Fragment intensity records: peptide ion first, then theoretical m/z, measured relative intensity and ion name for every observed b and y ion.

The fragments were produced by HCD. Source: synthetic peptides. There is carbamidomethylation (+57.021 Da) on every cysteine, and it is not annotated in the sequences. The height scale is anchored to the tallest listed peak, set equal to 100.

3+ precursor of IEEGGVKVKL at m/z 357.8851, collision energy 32
132.102 100 y1
243.134 22 b2
260.197 93 y2
322.229 11 y6++
350.739 40 y7++
359.265 31 y3
415.261 14 y8++
470.777 41 b9++
479.782 8 y9++
487.360 62 y4
586.429 8 y5
643.450 11 y6
700.472 80 y7
829.514 6 y8

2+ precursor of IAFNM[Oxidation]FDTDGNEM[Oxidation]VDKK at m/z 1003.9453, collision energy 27
147.113 13 y1
185.128 24 b2
275.208 74 y2
332.197 16 b3
390.235 37 y3
446.240 17 b4
489.303 20 y4
593.275 22 b5
636.339 19 y5
740.344 12 b6
765.381 9 y6
781.329 19 y13++
838.351 58 y14++
855.371 30 b7
879.424 9 y7
911.885 100 y15++
936.445 87 y8
947.403 42 y16++
956.418 5 b8
1051.472 25 y9
1071.445 31 b9
1152.520 83 y10
1267.547 56 y11
1371.552 10 b12
1414.615 59 y12
1518.588 8 b13
1561.651 16 y13
1617.656 5 b14
1675.694 7 y14
1732.683 13 b15

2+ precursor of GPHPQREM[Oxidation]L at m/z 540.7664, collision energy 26
132.102 1 y1
155.081 3 b2
279.137 1 y2
292.140 46 b3
389.193 1 b4
395.200 7 y6++
401.701 1 b7++
463.729 100 y7++
475.219 8 b8++
512.256 3 y8++
517.252 1 b5
564.281 2 y4
673.353 1 b6
692.340 3 y5
789.392 85 y6
802.395 1 b7
926.451 8 y7

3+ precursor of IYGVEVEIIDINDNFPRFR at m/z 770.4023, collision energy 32
175.119 18 y1
277.155 18 b2
334.176 24 b3
562.287 7 b5
589.807 43 y9++
703.862 11 y11++
760.404 16 y12++
824.926 35 y13++
836.453 12 y6
874.460 39 y14++
903.482 7 b8
938.981 44 y15++
988.515 14 y16++
1017.026 100 y17++
1098.558 24 y18++
1178.607 7 y9